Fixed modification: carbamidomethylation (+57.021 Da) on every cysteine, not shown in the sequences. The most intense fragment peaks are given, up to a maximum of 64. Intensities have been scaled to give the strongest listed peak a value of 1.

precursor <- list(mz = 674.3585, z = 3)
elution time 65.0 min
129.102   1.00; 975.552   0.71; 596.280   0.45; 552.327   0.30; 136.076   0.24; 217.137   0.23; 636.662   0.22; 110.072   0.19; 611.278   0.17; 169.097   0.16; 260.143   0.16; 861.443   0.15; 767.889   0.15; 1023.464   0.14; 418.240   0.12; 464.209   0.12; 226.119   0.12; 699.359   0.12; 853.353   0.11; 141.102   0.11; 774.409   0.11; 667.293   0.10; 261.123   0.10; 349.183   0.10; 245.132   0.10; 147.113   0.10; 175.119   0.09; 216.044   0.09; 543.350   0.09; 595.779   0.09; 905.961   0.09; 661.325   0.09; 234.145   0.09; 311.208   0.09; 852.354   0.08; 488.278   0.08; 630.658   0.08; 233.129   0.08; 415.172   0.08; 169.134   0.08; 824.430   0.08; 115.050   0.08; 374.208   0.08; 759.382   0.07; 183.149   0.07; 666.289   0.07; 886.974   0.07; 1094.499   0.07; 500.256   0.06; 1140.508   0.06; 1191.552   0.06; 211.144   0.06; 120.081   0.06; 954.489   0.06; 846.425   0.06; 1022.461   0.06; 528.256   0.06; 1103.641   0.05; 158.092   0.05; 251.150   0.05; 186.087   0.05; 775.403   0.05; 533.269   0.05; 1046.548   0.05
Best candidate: IPYLHTGLQHSLQDSGVR
Reliability: 99%
Runners-up: none in contention
PTMs: none; Formula: C89H141N27O27; Calculated mass: 2020.0490 Da; Precursor mass error: +2.3 ppm; Explained intensity: 25%; Bond coverage: 11 of 17; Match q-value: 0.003; Organism: Phaffia rhodozyma; Neutral mass: 2020.054 Da; Specificity: one end was not made by the enzyme; Order not fixed by the main ion series: T6-H10, S15-V17
Identified fragments:
129.102   1.00 = ?; 975.552   0.71 = ?; 596.280   0.45 = ?; 552.327   0.30 = ?; 136.076   0.24 = immonium Y; 217.137   0.23 = ?; 636.662   0.22 = y17+++; 110.072   0.19 = immonium H; 611.278   0.17 = ?; 169.097   0.16 = ?; 260.143   0.16 = ?; 861.443   0.15 = y8; 767.889   0.15 = y14++; 1023.464   0.14 = ?; 418.240   0.12 = y4; 464.209   0.12 = ?; 226.119   0.12 = ?; 699.359   0.12 = y13++; 853.353   0.11 = ?; 141.102   0.11 = ?; 774.409   0.11 = y7; 667.293   0.10 = ?; 261.123   0.10 = ?; 349.183   0.10 = ?; 245.132   0.10 = ?; 147.113   0.10 = ?; 175.119   0.09 = y1; 216.044   0.09 = ?; 543.350   0.09 = ?; 595.779   0.09 = ?; 905.961   0.09 = y16++; 661.325   0.09 = y6; 234.145   0.09 = ?; 311.208   0.09 = ?; 852.354   0.08 = ?; 488.278   0.08 = ?; 630.658   0.08 = ?; 233.129   0.08 = ?; 415.172   0.08 = ?; 169.134   0.08 = ?; 824.430   0.08 = y15++; 115.050   0.08 = ?; 374.208   0.08 = b3; 759.382   0.07 = y14-NH3++; 183.149   0.07 = a2; 666.289   0.07 = ?; 886.974   0.07 = ?; 1094.499   0.07 = ?; 500.256   0.06 = ?; 1140.508   0.06 = ?; 1191.552   0.06 = ?; 211.144   0.06 = b2; 120.081   0.06 = ?; 954.489   0.06 = y17++; 846.425   0.06 = ?; 1022.461   0.06 = ?; 528.256   0.06 = ?; 1103.641   0.05 = ?; 158.092   0.05 = y1-NH3; 251.150   0.05 = ?; 186.087   0.05 = ?; 775.403   0.05 = ?; 533.269   0.05 = y5; 1046.548   0.05 = ?

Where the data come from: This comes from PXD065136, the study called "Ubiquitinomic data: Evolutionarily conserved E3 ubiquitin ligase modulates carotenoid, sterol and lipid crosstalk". The specimen is from Phaffia rhodozyma. Experimental condition: strain: CBS 6938; genotype: wild type; material: cells; time: 12 h culture; extract: K-ε-GG ubiquitin remnant peptide enrichment. The digestion used trypsin. Mass spectrometer Q Exactive HF-X, fragmentation HCD.